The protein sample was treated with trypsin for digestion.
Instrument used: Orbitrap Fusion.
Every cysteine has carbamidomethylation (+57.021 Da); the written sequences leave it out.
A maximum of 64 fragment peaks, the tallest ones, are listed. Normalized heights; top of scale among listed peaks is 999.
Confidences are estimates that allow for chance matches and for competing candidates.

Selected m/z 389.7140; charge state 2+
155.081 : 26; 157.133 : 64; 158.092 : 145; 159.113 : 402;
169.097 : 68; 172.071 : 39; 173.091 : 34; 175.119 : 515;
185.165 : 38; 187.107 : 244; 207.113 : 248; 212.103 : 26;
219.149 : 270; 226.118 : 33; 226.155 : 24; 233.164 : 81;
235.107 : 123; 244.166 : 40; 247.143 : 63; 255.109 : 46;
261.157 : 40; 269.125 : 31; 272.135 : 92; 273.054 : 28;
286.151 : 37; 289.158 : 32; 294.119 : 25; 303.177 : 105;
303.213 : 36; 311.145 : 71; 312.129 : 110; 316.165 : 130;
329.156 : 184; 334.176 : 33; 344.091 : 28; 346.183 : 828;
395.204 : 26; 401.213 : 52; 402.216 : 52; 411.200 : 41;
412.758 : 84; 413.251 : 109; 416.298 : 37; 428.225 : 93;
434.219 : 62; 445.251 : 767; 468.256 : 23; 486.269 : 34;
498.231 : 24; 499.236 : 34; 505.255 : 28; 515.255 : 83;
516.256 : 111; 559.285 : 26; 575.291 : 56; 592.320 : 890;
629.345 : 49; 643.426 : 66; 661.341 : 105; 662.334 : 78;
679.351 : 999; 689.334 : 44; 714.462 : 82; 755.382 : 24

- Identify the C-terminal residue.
  Arginine (R)

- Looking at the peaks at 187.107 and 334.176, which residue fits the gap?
  The interval measures 147.069 and matches phenylalanine (F), residue mass 147.068.

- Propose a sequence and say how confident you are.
  VSFVGNR, firm

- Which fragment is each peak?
  175.119 -> y1, 289.158 -> y2, 346.183 -> y3, 445.251 -> y4, 592.320 -> y5, 679.351 -> y6, 187.107 -> b2, 334.176 -> b3, 158.092 -> y1-NH3, 272.135 -> y2-NH3, 329.156 -> y3-NH3, 428.225 -> y4-NH3, 575.291 -> y5-NH3, 661.341 -> y6-H2O, 169.097 -> b2-H2O, 316.165 -> b3-H2O, 159.113 -> a2, 172.071 -> internal GN, 207.113 -> internal SF-CO, 219.149 -> internal FV-CO, 235.107 -> internal SF, 247.143 -> internal FV

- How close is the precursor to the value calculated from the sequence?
  Error in ppm: +0.1 (calculated m/z 389.7139).